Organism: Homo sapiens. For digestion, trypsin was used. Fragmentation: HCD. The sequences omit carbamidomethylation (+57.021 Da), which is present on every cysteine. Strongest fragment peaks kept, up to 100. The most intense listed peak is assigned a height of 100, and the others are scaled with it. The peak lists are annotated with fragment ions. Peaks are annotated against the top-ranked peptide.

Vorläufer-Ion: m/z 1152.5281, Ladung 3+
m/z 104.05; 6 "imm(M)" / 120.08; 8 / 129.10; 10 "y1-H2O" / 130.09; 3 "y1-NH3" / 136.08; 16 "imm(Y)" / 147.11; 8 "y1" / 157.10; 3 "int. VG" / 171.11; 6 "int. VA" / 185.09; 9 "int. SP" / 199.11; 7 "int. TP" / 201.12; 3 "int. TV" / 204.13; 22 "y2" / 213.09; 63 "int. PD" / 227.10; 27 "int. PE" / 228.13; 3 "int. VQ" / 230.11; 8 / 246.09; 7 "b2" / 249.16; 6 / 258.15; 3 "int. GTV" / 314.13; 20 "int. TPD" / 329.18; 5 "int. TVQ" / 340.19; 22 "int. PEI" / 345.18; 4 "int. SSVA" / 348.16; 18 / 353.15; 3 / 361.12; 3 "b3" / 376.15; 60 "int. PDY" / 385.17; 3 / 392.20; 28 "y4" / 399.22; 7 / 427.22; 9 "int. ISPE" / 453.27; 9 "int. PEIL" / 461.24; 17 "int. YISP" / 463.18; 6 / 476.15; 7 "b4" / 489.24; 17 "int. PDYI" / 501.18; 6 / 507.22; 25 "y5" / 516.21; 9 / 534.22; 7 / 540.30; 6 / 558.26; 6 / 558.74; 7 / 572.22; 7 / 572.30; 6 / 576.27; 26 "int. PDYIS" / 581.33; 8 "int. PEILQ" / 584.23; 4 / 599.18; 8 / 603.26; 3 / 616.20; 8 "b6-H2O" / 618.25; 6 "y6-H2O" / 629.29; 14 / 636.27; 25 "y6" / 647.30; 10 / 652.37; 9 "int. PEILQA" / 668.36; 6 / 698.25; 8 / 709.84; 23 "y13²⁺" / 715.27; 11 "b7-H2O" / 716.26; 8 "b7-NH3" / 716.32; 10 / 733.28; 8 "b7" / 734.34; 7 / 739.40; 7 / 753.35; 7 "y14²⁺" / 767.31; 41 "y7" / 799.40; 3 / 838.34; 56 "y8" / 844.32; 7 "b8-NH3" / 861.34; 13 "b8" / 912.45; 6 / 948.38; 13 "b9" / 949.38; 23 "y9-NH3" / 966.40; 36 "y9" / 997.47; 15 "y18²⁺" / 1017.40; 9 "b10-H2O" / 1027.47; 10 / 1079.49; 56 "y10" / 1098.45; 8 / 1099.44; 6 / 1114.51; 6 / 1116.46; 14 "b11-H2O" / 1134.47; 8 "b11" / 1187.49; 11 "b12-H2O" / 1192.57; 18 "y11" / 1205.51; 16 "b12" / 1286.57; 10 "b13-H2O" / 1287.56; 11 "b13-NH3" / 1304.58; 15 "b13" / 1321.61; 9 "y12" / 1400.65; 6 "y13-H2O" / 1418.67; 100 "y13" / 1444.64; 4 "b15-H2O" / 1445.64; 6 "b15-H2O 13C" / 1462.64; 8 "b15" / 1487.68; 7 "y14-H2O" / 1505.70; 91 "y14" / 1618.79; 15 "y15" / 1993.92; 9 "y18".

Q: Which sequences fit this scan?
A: MNDDGTVQSSVAVGTPDYISPEILQAMEDGMGK - 0.99